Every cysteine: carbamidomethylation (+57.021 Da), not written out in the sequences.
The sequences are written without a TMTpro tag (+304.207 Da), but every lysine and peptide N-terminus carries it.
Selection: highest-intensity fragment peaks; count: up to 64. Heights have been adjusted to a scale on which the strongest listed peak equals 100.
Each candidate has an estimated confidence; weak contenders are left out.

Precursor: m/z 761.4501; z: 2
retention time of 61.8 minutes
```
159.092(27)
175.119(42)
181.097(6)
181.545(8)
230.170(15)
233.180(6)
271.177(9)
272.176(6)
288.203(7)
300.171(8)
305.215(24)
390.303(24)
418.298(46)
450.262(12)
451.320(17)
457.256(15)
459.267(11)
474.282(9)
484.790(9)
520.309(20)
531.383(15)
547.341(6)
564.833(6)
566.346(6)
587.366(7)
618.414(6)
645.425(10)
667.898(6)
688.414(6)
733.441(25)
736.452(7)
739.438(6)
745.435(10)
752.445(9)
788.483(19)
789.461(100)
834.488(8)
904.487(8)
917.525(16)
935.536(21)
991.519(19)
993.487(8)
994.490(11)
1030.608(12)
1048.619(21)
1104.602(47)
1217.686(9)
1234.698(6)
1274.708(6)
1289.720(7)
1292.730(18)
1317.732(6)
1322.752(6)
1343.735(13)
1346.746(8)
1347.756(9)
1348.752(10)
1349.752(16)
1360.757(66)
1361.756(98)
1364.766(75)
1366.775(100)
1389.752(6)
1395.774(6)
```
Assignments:
* 175.12 = y1+ +R
* 288.20 = y2+ +L
* 474.28 = y3+ +W
* 587.37 = y4+ +L
* 688.41 = y5+ +T
* 789.46 = y6+ +T
* 904.49 = y7+ +D
* 991.52 = y8+ +S
* 1104.60 = y9+ +L
* 418.30 = b1+ +I
* 531.38 = b2+ +L
* 618.41 = b3+ +S
* 733.44 = b4+ +D
* 834.49 = b5+ +T
* 935.54 = b6+ +T
* 1048.62 = b7+ +L
* 1234.70 = b8+ +W
* 271.18 = y2-NH3+
* 457.26 = y3-NH3+
* 917.53 = b6-H2O+
* 1030.61 = b7-H2O+
* 390.30 = a1+
* 752.45 = prec-H2O++
* 272.18 = int LW-CO
* 300.17 = int LW
* 159.09 = imm(W)
* 305.22 = cleaved tag
Rank 1: ILSDTTLWLR, probability 0.99
PTMs: only the fixed ones
Chemical formula: C64[13C]7H117N15[15N]2O19
Calculated mass: 1520.8887 Da
Bond coverage: 9 of 9
Taxon: Mus musculus
Observed mass: 1520.886 Da

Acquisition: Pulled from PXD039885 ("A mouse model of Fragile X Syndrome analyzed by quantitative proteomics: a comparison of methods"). The sample material stems from Mus musculus. The sample: material: cerebellum; tmt mix: wild type and Fmr1 knockout. Enzyme used for proteolysis: trypsin. MS2 spectra: HCD, acquired on Orbitrap Eclipse.